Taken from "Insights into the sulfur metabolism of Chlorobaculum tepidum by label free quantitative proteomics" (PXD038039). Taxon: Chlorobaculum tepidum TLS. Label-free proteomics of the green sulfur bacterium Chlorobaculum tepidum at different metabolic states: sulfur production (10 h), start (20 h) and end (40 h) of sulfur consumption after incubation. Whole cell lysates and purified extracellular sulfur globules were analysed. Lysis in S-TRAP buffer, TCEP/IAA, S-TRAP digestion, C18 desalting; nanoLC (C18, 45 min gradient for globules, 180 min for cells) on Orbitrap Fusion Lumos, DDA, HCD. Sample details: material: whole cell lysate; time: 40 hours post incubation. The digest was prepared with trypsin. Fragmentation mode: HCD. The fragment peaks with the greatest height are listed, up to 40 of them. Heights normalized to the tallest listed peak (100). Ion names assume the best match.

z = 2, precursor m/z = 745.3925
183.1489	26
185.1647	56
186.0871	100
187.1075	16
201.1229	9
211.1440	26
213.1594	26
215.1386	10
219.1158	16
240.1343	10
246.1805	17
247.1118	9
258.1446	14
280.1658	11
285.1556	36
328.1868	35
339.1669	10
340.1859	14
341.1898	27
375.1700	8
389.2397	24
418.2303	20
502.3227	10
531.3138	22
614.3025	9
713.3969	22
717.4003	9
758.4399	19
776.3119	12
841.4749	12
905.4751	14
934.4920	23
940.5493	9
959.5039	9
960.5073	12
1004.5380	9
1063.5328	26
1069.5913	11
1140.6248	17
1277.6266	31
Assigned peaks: 185.1647 a2, 328.1868 b3, 1277.6266 y11, 1063.5328 y9, 213.1594 b2, 389.2397 y3, 934.4920 y8, 258.1446 y2-H2O, 502.3227 y4
Proposed sequence: IVDVETEMAIIEK
Confidence: secure
Mods: none; Error: -2.8 ppm; Share of listed intensity explained: 31%; Cleavages seen: 6 of 12; Protein's organism: Chlorobaculum tepidum; Precursor neutral mass: 1488.770 Da